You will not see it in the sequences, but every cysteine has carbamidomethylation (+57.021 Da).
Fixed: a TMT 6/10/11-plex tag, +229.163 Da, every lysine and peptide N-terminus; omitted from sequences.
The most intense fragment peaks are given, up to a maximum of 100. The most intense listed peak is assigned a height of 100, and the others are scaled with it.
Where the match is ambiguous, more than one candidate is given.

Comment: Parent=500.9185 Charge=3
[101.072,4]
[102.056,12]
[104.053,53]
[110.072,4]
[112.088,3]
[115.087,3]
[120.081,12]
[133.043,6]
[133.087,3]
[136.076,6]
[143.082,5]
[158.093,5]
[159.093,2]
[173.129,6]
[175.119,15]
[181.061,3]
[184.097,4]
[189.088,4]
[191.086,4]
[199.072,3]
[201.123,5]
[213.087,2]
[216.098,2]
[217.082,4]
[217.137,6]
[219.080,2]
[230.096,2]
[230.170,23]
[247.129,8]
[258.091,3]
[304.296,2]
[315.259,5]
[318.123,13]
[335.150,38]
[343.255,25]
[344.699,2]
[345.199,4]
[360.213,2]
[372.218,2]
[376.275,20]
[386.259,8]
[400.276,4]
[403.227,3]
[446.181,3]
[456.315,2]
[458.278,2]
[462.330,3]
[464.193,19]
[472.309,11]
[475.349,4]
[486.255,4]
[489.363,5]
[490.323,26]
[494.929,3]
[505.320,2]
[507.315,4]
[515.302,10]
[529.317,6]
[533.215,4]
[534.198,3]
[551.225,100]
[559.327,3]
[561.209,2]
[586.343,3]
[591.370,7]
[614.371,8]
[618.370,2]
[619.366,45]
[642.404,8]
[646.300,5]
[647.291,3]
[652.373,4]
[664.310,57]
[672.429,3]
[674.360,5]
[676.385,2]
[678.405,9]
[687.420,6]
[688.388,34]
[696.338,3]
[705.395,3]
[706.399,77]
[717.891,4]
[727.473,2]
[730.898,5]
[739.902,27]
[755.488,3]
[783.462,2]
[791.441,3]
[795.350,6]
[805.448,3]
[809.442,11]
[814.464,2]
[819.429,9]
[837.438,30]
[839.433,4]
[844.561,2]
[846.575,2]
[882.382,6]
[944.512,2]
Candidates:
- LFESMLSECR	near certain, 99%
Formula: C61[13C]4H106N15[15N]O20S2
Calculated monoisotopic mass: 1499.7315 Da
Error: +1.4 ppm
Explained intensity: 72%
Bonds covered: 9 of 9
Protein's organism: Rattus norvegicus
Identified fragments: 175.119: y1, 335.150: y2, 464.193: y3, 551.225: y4, 664.310: y5, 795.350: y6, 882.382: y7, 343.255: b1, 490.323: b2, 619.366: b3, 706.399: b4, 837.438: b5, 158.093: y1-17, 318.123: y2-17, 446.181: y3-18, 533.215: y4-18, 534.198: y4-17, 646.300: y5-18, 472.309: b2-18, 688.388: b4-18, 819.429: b5-18, 315.259: a1, 462.330: a2, 591.370: a3, 678.405: a4, 809.442: a5, 173.129: internal LS-28, 189.088: internal ES-28, 191.086: internal SM-28, 199.072: internal ES-18, 201.123: internal LS, 217.082: internal ES, 219.080: internal SM, 102.056: immonium E, 104.053: immonium M, 112.088: immonium R-17, 120.081: immonium F, 133.043: immonium C(cam), 230.170: tag ion
Likely interfering peptide: LGDVISIQPCPDVK, charge 4, m/z 500.54; its peaks: 376.275: y1, 400.276: b2, 515.302: b3, 614.371: b4, 687.420: y4, 944.512: y6

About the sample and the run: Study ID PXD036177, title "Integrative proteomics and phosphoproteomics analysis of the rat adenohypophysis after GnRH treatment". The material is from Rattus norvegicus. Experimental condition: material: adenohypophysis; multiplexed conditions: negative control and GnRH (gonadorelin) treated. Digestion was done with trypsin. The fragmentation method was HCD, and the measurements were made on Q Exactive HF.